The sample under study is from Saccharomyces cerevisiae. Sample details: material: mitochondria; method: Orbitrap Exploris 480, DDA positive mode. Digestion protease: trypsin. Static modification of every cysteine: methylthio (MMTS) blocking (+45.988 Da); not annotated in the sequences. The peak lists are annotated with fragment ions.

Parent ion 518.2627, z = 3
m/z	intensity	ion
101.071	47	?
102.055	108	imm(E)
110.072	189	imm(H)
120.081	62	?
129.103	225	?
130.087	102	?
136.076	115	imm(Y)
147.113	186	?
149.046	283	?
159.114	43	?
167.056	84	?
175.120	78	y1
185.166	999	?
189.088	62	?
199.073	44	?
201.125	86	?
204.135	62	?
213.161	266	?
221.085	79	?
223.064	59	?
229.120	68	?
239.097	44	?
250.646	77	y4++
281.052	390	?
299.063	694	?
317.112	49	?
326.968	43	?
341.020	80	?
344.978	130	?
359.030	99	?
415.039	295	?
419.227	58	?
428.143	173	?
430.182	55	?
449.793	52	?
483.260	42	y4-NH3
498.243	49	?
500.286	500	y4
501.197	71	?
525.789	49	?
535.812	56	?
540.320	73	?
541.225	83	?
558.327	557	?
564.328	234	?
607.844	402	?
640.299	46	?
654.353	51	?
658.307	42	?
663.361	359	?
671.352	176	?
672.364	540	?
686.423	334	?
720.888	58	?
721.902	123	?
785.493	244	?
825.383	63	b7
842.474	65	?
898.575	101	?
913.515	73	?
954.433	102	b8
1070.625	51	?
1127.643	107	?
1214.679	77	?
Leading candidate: YEHAPLNEVPVER
Match confidence: 90%
Mods: none
Monoisotopic mass: 1551.7682 Da
Matched intensity: 12%
Residues whose order the peaks leave open: Y1-N7, P10-E12